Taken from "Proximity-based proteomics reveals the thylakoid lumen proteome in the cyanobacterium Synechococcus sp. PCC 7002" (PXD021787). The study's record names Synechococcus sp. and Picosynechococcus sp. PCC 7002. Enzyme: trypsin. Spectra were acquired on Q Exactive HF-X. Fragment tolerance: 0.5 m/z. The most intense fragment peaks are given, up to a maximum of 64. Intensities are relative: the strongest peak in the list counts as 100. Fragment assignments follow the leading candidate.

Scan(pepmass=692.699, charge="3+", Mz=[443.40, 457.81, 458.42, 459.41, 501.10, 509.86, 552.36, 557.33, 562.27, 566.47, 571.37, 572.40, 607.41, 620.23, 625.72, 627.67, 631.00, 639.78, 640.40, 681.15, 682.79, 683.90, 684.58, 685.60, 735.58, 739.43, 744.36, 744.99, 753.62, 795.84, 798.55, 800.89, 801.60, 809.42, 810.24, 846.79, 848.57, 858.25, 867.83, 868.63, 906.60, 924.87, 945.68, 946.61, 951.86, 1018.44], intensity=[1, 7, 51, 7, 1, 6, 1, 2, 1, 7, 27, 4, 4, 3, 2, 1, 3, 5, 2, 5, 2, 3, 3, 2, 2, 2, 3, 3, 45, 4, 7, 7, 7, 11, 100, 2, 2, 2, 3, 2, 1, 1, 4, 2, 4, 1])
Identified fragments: 458.42: y3 +PWR, 571.37: y4 +L, 684.58: y5 +I, 798.55: y6 +N, 945.68: y7 +F, 620.23: b5, 509.86: b9++, 566.47: b10++ +I, 753.62: b13++ +FNI, 810.24: b14++ +L, 951.86: b16++ +PW, 459.41: y3 isotope, 572.40: y4 isotope, 685.60: y5 isotope, 946.61: y7 isotope
Putative peptide: HHTPFPSVDIFNILPWR, 99%
Modified residues: none
Elemental formula: C100H142N26O23
Theoretical neutral mass: 2075.0741 Da
Share of listed intensity explained: 74%
Bonds covered: 8 of 16
Protein match: Glucosylglycerol-phosphate synthase (ggpS, O65979)
Residues: 169-185
Neutral mass: 2075.075 Da
Termini: one end was not made by the enzyme
Order not fixed by the main ion series: H1-F5, P6-D9, P15-W16